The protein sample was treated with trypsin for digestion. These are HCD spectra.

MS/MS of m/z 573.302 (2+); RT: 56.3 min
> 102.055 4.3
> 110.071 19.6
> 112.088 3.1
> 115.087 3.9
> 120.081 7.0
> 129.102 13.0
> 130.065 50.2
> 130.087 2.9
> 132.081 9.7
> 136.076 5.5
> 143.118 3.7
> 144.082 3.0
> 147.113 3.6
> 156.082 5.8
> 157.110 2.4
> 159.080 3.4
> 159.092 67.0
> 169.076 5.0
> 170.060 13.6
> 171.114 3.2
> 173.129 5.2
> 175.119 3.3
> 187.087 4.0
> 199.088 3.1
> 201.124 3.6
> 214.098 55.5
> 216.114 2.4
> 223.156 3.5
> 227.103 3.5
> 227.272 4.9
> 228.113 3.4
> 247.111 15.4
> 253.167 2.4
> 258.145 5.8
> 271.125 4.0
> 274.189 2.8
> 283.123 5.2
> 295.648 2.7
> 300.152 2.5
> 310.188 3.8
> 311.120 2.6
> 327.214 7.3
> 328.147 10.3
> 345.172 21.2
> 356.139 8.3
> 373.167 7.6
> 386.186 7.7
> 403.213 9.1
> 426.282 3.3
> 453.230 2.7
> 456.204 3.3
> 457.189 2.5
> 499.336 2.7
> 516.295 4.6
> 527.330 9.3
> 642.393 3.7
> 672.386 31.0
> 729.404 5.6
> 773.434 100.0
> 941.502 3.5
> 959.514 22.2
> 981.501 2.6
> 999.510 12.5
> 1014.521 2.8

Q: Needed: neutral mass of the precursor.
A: In daltons, 1144.589, from (m/z − 1.00728) × 2.

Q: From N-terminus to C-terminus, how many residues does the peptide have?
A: 9 residues long.

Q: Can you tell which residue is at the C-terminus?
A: It is methionine (M).

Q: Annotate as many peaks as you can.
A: y7+ = 773.434, W immonium = 159.092, y6+ = 672.386, y8+ = 959.514, a2+ = 345.172, y2+ = 247.111, y3+ = 403.213, y3-NH3+ = 386.186, b2+ = 373.167, int. GIR = 327.214, int. TVG = 258.145, int. TV-CO = 173.129, y4+ = 516.295, int. GI-CO = 143.118, int. TV = 201.124, y8-H2O+ = 941.502, int. VGIR = 426.282, b3-H2O+ = 456.204, int. GI = 171.114, R-NH3 immonium = 112.088

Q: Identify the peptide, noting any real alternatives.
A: WWTVGIRPM [secure, 99%]

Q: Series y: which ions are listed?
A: y2, y3, y4, y6, y7 and y8.

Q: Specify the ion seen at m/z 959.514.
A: The peak at m/z 959.514 comes from y8+, that is, the last 8 residues (WTVGIRPM), charge 1+.